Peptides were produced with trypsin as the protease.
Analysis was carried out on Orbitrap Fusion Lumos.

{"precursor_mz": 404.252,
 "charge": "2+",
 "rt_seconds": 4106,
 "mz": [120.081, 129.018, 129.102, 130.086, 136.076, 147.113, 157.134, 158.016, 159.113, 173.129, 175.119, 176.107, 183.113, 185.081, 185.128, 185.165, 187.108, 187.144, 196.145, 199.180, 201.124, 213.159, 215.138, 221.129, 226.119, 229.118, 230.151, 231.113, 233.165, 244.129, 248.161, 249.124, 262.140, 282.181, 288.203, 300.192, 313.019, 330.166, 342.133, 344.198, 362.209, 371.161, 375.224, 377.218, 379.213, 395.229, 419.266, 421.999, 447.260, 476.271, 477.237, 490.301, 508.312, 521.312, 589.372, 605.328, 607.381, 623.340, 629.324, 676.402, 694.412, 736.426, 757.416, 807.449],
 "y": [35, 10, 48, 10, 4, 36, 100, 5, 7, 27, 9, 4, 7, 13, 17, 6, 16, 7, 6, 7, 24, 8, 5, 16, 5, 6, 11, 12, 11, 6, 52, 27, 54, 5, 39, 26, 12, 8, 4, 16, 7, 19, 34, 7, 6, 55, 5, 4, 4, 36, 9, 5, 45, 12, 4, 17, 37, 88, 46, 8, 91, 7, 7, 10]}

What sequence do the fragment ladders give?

The precursor appears at m/z 404.252 with charge 2+; its neutral mass is 806.489 Da.

Start at 19.018 (water plus a proton) and follow the y series from the C-terminus:
y1 147.113: +128.095 = K
y2 248.161: +101.048 = T
y3 395.229: +147.068 = F
y4 508.312: +113.083 = L/I
y5 607.381: +99.069 = V
y6 694.412: +87.031 = S
Taking the last y ion from MH+ leaves 113.08 = L/I

The b-ion series, read from the N-terminus, with a start of 1.007 (one proton):
b2 201.124: +200.117 = maybe L/I + S, or T + V; order not shown
b3 300.192: +99.068 = V

Assigned peptide LSVLFTK, theoretical mass 806.490 Da. The mass differences alone cannot distinguish L from I.

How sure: firm, 99%
Fragment assignments: y_6 (694.412), y_3 (395.229), y_2 (248.161), y_1-H2O (129.102), y_4 (508.312), y_5 (607.381), y_1 (147.113), imm. F (120.081), a_2 (173.129), b_3 (300.192), b_2 (201.124), int(LFT-H2O) (344.198), y_2-H2O (230.151), y_1-NH3 (130.086), y_6-H2O (676.402), int(LFT) (362.209), y_3-H2O (377.218), b_2-H2O (183.113), b_3-H2O (282.181), y_4-H2O (490.301), y_5-H2O (589.372), int(SVLF) (447.260)